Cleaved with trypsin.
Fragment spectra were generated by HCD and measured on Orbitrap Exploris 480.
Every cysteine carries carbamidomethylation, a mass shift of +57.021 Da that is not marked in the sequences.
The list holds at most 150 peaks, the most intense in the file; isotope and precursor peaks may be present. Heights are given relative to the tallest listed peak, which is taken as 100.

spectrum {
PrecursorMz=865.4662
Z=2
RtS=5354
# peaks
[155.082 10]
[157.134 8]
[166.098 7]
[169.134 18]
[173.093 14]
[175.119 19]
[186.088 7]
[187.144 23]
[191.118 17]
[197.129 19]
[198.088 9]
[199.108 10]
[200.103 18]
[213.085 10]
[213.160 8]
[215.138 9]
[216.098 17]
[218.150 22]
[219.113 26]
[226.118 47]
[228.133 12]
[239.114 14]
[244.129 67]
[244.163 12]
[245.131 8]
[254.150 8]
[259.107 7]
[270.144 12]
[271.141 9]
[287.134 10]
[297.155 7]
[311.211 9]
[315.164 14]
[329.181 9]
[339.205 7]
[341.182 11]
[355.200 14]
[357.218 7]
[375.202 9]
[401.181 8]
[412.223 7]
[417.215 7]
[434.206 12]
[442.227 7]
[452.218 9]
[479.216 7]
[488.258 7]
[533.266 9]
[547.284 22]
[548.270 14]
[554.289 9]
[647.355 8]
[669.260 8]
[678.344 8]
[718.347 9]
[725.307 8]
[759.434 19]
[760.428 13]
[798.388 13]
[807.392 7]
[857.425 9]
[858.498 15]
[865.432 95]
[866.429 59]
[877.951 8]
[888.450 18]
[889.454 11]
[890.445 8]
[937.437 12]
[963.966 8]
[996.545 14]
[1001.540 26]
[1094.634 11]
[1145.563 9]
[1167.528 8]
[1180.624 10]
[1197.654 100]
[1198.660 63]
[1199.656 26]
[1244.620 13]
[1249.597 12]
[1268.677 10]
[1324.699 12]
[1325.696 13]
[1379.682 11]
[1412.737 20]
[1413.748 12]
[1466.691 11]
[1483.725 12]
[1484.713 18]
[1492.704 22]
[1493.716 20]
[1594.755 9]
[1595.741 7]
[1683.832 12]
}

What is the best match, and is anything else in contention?
#1 AFVSGAPVLSNAQLAER - firm

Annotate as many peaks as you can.
y1+ 175.119 | a2+ 191.118 | int(SGA-H2O) 198.088 | int(SGA) 216.098 | b2+ 219.113 | int(GAP) 226.118 | int(VSG) 244.129 | int(VSG) 13C 245.131 | y2-NH3+ 287.134 | int(LSN-H2O) 297.155 | int(LSN) 315.164 | y3+ 375.202 | int(QLAE) 442.227 | b6+ 533.266 | y8+ 888.450 | y8+ 13C 889.454 | y9+ 1001.540 | y11-NH3+ 1180.624 | y11+ 1197.654 | y11+ 13C 1198.660 | y11+ 13C2 1199.656 | y12+ 1268.677 | y13+ 1325.696 | y14+ 1412.737 | y14+ 13C 1413.748

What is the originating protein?
Transcriptional regulator, IclR family (Rmet_4222, Q1LFI7), residues 30 to 46.